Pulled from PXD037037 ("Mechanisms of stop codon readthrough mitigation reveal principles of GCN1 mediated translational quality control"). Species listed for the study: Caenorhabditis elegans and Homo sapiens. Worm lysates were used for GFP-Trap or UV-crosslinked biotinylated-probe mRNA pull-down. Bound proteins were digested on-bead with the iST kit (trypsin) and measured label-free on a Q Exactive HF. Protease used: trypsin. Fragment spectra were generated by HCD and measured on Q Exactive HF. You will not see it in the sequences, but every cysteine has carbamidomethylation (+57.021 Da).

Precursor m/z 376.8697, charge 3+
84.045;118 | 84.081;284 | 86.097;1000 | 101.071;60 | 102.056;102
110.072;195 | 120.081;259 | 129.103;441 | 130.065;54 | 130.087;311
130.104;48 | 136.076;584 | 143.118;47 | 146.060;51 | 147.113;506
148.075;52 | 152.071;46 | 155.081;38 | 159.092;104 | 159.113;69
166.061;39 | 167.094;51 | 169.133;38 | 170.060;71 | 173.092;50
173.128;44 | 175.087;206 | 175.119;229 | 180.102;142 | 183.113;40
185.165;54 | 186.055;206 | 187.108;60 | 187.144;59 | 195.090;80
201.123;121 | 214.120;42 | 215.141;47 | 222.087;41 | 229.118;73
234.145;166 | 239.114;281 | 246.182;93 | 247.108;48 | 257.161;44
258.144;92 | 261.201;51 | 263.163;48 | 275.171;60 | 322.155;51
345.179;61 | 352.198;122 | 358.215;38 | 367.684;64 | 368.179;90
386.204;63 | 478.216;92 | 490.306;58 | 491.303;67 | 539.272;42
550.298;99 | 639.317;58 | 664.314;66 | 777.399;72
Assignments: 147.113 is y1; 234.145 is y2; 478.216 is y4; 664.314 is y6; 777.399 is y7; 215.141 is b2; 352.198 is b3; 129.103 is y1-18; 130.087 is y1-17; 345.179 is y3-18; 173.092 is y3-18^2+; 187.144 is a2; 84.045 is imm E-18; 84.081 is imm K-17; 86.097 is imm L/I; 102.056 is imm E; 110.072 is imm H; 130.104 is y1-18 13C
Peptide candidates:
1. ITHISVDESK, probability 99%
Mods: none
Precursor mass error: +4.4 ppm
Explained intensity: 47%
Backbone bonds with an ion: 6 of 9
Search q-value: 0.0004
Protein match: Large ribosomal subunit protein bL9m (mrpl-9, Q95X39)
Protein positions: 215-224
Organism: Caenorhabditis elegans
Order taken from the database: I1-T2, S5-V6, D7-E8